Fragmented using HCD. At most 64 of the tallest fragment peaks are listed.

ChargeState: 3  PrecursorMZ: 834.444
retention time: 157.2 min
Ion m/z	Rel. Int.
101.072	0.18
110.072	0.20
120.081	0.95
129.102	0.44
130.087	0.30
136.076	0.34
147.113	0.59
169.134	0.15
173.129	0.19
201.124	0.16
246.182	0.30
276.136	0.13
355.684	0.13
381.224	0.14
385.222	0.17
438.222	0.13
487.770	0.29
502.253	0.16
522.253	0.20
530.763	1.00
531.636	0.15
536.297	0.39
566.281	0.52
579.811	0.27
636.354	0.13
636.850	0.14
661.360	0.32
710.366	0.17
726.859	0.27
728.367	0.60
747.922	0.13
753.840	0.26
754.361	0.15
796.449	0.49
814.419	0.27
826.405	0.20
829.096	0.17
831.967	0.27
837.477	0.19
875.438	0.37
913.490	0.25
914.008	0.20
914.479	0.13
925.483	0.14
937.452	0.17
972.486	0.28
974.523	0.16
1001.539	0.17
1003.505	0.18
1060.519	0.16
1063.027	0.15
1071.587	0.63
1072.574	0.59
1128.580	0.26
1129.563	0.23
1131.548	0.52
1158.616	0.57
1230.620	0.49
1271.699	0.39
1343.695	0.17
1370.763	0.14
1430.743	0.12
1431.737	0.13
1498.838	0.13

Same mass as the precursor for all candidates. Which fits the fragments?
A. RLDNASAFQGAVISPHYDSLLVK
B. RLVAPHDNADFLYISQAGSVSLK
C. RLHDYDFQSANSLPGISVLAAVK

RLDNASAFQGAVISPHYDSLLVK, candidate A. Match counts for b and y ions: 27 for A, 3 for B and 3 for C.

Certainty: 99%
Fragment assignments: 147.113 (y1), 246.182 (y2), 837.477 (y7), 974.523 (y8), 487.770 (y8++), 1071.587 (y9), 536.297 (y9++), 1158.616 (y10), 579.811 (y10++), 1271.699 (y11), 636.354 (y11++), 1370.763 (y12), 1498.838 (y14), 385.222 (b3), 728.367 (b7), 875.438 (b8), 438.222 (b8++), 1003.505 (b9), 502.253 (b9++), 1060.519 (b10), 530.763 (b10++), 1131.548 (b11), 566.281 (b11++), 1230.620 (b12), 1343.695 (b13), 1430.743 (b14), 1128.580 (b21++), 129.102 (y1-H2O), 130.087 (y1-NH3), 914.008 (y17-H2O++), 914.479 (y17-NH3++), 710.366 (b7-H2O), 355.684 (b7-H2O++), 522.253 (b10-NH3++), 1063.027 (b20-H2O++), 173.129 (int(IS-CO)), 201.124 (int(IS)), 276.136 (int(FQ)), 101.072 (Q immonium), 110.072 (H immonium), 120.081 (F immonium), 136.076 (Y immonium), 1431.737 (b14 isotope)